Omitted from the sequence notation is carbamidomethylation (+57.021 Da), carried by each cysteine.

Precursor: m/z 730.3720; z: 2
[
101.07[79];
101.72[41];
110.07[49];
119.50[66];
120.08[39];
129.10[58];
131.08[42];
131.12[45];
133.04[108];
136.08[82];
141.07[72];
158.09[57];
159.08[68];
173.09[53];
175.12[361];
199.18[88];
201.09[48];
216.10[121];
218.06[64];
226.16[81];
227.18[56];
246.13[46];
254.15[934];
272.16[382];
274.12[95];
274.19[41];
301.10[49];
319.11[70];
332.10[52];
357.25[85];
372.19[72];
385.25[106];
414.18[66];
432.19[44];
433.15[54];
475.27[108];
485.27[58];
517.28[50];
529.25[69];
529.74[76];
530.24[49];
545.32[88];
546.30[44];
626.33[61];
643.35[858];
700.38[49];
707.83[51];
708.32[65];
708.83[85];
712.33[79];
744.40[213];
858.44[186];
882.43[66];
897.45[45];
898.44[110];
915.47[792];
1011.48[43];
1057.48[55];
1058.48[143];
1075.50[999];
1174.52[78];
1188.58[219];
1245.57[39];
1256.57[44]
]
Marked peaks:
y10: 1075.50
b3-H2O: 254.15
y6: 643.35
y9: 915.47
b3: 272.16
y1: 175.12
y11: 1188.58
y7: 744.40
y8: 858.44
y10-NH3: 1058.48
int NT: 216.10
y9-NH3: 898.44
y4: 475.27
imm(C(cam)): 133.04
b4: 385.25
int LC: 274.12
int LL-CO: 199.18
a4: 357.25
y10-NH3^2+: 529.74
int ASNV: 372.19
b2-H2O: 141.07
y10-H2O^2+: 529.25
b2: 159.08
int CG: 218.06
y6-NH3: 626.33
y1-NH3: 158.09
int LL: 227.18
y10-H2O: 1057.48
int CGNT: 433.15
int CGN: 332.10
int LC-CO: 246.13
y9-H2O: 897.45
y5: 546.30
a2: 131.08
y2: 274.19
Suggested sequence: GTLLCGNTPASNVR, near certain, 99%
Theoretical neutral mass: 1458.7249 Da
Explained intensity: 80%
Backbone bonds with an ion: 11 of 13
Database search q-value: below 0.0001
Residues the ladder does not order: G1-T2, S11-N12

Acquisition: Digestion was done with trypsin. Fragment ions were generated by HCD.